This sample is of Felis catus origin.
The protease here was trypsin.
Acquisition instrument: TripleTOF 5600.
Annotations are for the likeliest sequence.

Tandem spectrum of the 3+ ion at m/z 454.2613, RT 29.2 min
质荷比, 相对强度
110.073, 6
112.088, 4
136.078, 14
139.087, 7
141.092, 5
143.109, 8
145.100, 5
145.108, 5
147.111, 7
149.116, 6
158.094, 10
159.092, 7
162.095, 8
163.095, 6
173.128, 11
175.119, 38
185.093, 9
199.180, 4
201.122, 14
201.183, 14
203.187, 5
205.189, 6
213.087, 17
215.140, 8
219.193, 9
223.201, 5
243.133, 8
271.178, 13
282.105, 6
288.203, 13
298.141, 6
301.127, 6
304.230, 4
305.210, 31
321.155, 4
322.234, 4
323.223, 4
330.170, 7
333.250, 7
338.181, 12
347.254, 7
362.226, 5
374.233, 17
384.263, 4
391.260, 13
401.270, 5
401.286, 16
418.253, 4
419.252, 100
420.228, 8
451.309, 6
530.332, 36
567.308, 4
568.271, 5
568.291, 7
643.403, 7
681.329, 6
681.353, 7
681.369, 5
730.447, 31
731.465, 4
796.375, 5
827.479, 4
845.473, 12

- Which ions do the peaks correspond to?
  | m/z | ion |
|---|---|
| 175.119 | y1+ +R |
| 288.203 | y2+ +I |
| 401.286 | y3+ +L |
| 530.332 | y4+ +E |
| 643.403 | y5+ +L |
| 730.447 | y6+ +S |
| 845.473 | y7+ +D |
| 419.252 | b1+ +[+304.2054]-N |
| 158.094 | y1-NH3+ |
| 271.178 | y2-NH3+ |
| 384.263 | y3-NH3+ |
| 391.260 | a1+ |
| 173.128 | internal-SL-CO |
| 185.093 | internal-PD-CO |
| 201.122 | internal-SL |
| 213.087 | internal-PD |
| 215.140 | internal-LE-CO |
| 243.133 | internal-LE |
| 112.088 | imm(R-NH3) |

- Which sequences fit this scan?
  [+304.2054]-NPDSLELIR
Est. probability: 99%

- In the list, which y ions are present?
  y1, y2, y3, y4, y5, y6 and y7.

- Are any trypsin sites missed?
  None.

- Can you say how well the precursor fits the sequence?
  The deviation from the calculated m/z of 454.2628 is -3.2 ppm.

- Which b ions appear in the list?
  b1.